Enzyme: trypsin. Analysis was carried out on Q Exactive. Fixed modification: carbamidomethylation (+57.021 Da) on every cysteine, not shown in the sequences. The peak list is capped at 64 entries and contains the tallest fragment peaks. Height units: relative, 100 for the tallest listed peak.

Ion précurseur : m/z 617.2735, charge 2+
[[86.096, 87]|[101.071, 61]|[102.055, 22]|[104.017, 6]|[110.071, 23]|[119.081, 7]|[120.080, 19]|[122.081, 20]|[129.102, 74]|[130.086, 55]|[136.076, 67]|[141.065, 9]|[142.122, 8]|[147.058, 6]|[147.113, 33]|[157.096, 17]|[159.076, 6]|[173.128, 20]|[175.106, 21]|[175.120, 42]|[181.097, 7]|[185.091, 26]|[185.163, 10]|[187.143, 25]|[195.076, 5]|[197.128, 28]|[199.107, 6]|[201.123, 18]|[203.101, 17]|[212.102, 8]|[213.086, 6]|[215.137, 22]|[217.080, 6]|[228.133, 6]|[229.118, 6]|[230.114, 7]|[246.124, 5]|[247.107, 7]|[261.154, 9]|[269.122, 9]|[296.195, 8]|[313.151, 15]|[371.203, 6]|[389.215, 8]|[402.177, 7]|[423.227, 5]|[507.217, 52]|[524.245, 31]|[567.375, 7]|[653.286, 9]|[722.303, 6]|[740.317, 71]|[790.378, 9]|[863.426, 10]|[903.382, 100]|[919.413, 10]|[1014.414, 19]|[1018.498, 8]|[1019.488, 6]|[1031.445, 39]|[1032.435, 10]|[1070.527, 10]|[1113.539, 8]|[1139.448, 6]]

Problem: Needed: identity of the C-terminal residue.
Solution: R, arginine.

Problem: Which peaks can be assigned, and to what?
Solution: 101.071 (immonium Q), 102.055 (immonium E), 120.080 (immonium F), 136.076 (immonium Y), 175.106 (a(2)), 175.120 (y(1)), 185.091 (b(2)-H2O), 203.101 (b(2)), 212.102 (internal-TQ-H2O), 217.080 (internal-SE), 230.114 (internal-TQ), 313.151 (b(3)-H2O), 507.217 (y(4)-NH3), 524.245 (y(4)), 653.286 (y(5)), 722.303 (y(6)-H2O), 740.317 (y(6)), 903.382 (y(7)), 1014.414 (y(8)-NH3), 1031.445 (y(8))

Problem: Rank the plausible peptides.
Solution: TTQYSEFSDR [very strong, 99%]

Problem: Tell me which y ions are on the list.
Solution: y1, y4, y5, y6, y7 and y8.

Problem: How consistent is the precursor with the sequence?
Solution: Calculated m/z: 617.2727; error: +1.2 ppm.

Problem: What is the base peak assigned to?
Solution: The m/z 903.382 peak is y(7), meaning the last 7 residues (YSEFSDR), charge 1+.